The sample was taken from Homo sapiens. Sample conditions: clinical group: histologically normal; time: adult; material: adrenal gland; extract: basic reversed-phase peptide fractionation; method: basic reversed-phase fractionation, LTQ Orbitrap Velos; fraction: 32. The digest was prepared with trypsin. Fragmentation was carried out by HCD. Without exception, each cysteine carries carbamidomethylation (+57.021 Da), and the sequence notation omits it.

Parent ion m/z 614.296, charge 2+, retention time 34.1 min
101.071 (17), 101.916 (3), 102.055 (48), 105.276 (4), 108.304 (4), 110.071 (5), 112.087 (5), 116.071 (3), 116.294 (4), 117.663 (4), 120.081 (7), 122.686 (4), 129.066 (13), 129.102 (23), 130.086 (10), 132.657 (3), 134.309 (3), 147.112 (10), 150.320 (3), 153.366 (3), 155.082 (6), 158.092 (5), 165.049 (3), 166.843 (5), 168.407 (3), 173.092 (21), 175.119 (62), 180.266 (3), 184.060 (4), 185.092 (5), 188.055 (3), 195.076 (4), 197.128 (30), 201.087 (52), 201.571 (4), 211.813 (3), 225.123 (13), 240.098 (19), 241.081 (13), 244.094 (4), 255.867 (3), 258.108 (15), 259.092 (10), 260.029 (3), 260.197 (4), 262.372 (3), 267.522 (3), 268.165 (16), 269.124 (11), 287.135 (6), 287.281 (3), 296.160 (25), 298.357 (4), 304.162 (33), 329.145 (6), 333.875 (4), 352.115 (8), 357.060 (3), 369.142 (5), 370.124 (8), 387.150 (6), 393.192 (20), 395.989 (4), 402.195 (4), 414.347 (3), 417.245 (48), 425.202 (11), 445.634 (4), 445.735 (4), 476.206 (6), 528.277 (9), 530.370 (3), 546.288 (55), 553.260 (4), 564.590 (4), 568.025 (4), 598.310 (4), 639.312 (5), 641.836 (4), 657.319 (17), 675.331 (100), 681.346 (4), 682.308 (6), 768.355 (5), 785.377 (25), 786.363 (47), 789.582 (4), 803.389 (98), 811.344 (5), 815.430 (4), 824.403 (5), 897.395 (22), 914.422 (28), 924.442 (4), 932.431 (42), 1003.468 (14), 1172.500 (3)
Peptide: [Gln->pyro-Glu]-QLAEQEELER
Conf.: 99%
Other contenders: none close
Elemental formula: C51H82N14O21
Theoretical neutral mass: 1226.5779 Da
Explained intensity: 75%
Cleavages seen: 8 of 9
Source protein: Switch-associated protein 70 (SWAP70, Q9UH65)
Location: 330-339
Order not shown by the fragments: Q1-L2
Fragment ions: 675.331 = y5 | 803.389 = y6 | 175.119 = y1 | 546.288 = y4 | 201.087 = internal AE | 417.245 = y3 | 102.055 = immonium E | 786.363 = y6-NH3 | 932.431 = y7 | 304.162 = y2 | 197.128 = a2 | 914.422 = y7-H2O | 296.160 = b3 | 785.377 = y6-H2O | 173.092 = internal AE-CO | 393.192 = y6-H2O(2+) | 240.098 = internal EQ-H2O | 101.071 = immonium Q | 657.319 = y5-H2O | 268.165 = a3 | 258.108 = internal EQ | 1003.468 = y8 | 241.081 = internal EE-H2O | 225.123 = b2 | 425.202 = b4 | 259.092 = internal EE | 528.277 = y4-H2O | 682.308 = b6 | 287.135 = y2-NH3 | 329.145 = internal AEQ | 387.150 = internal EQE | 158.092 = y1-NH3 | 369.142 = internal EQE-H2O | 811.344 = b7 | 112.087 = immonium R-NH3 | 402.195 = y6(2+) | 553.260 = b5